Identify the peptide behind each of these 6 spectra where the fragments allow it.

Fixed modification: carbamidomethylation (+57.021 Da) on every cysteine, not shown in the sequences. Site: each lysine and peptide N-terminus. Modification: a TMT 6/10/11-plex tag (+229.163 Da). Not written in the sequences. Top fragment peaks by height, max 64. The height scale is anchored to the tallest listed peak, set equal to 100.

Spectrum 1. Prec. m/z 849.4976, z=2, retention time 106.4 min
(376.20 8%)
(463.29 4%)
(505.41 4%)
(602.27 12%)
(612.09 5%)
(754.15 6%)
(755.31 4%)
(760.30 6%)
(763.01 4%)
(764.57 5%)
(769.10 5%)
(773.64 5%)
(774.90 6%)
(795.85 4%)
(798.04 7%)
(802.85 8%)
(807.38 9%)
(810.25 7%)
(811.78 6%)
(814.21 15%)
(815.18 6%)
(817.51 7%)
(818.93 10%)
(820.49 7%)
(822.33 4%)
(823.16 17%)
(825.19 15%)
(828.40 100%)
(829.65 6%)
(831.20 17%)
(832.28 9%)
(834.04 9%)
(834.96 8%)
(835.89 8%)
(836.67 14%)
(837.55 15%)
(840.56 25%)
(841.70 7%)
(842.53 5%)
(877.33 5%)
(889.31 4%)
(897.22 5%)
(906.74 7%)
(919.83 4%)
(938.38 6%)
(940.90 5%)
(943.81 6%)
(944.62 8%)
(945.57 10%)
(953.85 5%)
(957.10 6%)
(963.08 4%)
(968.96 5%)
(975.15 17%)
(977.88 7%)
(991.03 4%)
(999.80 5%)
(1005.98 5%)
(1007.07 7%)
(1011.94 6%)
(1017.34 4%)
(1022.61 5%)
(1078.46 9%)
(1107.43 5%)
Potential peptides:
  LTFYALSAPEK (very strong, 99%)
Formula: C75[13C]8H130N14[15N]2O21
Calculated mass: 1696.9806 Da
Matched intensity: 19%
Organism: Mus musculus
Interpreted peaks:
- y1, 376.20
- y2, 505.41
- y3, 602.27
- y5, 760.30
- b5-H2O, 807.38
- b5, 825.19
- parent-H2O^2, 840.56
- b6, 938.38
- y7, 944.62
- b8-H2O, 1078.46
- y8, 1107.43

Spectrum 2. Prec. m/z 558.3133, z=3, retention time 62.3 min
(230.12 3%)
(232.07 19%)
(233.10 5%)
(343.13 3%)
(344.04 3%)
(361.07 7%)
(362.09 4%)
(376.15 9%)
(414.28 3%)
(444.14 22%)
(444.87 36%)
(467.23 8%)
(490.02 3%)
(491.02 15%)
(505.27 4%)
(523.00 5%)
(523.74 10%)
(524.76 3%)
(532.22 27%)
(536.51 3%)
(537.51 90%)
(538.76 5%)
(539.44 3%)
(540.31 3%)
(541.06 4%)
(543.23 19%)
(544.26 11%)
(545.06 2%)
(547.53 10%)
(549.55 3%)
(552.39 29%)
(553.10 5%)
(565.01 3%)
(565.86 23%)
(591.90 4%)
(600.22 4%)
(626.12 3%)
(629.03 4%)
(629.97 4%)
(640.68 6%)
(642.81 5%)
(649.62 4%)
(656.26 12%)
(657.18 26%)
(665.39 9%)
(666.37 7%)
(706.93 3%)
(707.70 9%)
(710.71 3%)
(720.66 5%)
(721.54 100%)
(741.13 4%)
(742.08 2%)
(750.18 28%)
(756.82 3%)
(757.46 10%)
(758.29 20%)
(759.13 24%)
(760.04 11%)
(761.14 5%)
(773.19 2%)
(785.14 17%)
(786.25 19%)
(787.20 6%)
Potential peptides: not identified

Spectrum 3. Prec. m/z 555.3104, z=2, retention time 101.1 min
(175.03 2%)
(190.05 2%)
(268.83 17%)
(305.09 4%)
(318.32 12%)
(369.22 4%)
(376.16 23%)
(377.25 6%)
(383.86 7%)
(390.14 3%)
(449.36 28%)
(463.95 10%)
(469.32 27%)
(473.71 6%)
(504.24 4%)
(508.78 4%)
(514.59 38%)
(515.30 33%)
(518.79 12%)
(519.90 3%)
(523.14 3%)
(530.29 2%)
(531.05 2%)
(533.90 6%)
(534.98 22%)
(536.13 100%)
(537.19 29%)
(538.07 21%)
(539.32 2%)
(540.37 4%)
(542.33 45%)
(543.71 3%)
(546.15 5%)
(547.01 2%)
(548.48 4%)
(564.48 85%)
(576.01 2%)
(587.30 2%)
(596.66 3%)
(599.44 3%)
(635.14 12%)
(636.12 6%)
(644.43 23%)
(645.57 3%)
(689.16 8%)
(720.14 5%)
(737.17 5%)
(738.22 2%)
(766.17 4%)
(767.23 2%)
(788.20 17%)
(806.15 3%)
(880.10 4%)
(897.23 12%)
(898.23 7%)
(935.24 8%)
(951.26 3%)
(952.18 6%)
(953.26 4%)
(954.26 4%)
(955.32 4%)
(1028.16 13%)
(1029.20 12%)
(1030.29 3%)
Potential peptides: unidentified

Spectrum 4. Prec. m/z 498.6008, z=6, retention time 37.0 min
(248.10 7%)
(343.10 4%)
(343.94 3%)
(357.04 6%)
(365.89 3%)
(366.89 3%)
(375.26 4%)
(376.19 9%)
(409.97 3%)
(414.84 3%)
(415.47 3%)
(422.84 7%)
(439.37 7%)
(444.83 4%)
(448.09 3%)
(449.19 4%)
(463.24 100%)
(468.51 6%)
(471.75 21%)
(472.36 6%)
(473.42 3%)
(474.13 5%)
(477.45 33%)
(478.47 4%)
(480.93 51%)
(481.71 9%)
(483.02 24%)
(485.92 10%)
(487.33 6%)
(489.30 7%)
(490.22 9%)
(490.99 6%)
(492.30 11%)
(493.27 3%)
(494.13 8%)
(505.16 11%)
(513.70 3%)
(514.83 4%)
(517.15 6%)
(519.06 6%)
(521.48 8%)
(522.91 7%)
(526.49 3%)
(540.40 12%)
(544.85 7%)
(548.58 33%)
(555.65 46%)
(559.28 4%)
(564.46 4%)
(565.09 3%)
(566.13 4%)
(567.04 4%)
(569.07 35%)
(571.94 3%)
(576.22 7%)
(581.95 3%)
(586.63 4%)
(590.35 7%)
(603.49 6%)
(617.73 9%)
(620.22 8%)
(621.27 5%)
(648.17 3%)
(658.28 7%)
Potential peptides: no confident match

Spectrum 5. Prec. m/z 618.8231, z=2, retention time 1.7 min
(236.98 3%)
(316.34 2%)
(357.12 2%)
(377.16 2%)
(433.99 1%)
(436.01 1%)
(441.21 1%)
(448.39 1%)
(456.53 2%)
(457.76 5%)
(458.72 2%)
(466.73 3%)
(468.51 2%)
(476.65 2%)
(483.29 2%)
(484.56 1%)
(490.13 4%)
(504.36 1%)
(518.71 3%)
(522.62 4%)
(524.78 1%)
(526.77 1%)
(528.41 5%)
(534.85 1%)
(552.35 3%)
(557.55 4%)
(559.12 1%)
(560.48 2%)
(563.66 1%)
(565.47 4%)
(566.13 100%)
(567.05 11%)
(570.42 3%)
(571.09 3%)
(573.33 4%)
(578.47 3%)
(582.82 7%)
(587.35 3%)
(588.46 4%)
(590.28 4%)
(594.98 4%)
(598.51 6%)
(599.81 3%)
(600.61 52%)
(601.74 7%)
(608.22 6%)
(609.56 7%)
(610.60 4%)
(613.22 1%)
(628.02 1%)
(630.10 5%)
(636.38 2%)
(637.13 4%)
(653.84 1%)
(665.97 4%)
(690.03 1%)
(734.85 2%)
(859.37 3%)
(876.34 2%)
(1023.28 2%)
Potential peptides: none found

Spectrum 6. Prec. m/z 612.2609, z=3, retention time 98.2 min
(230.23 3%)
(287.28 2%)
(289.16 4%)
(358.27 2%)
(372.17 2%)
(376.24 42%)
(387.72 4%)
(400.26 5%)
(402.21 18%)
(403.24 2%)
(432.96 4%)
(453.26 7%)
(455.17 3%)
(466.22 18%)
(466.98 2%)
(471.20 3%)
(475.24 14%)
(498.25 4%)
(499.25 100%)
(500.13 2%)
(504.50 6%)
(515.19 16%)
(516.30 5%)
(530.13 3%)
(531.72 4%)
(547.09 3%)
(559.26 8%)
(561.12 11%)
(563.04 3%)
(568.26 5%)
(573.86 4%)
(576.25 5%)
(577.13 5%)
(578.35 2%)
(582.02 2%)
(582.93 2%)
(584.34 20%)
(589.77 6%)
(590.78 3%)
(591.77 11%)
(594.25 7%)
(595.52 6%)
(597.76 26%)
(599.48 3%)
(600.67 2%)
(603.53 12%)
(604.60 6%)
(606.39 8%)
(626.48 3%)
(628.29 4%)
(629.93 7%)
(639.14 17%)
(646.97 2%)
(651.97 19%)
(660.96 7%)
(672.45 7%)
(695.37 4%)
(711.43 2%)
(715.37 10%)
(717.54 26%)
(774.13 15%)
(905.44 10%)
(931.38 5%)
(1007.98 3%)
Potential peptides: none found

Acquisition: The biological material was derived from Mus musculus. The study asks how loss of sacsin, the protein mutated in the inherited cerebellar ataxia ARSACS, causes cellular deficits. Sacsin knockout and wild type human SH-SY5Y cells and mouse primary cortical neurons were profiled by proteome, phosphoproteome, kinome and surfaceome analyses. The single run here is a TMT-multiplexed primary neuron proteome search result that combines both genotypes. Protease used: trypsin. The experiment used CID for fragmentation. Fragments were measured at unit resolution, so match them within 0.5 m/z.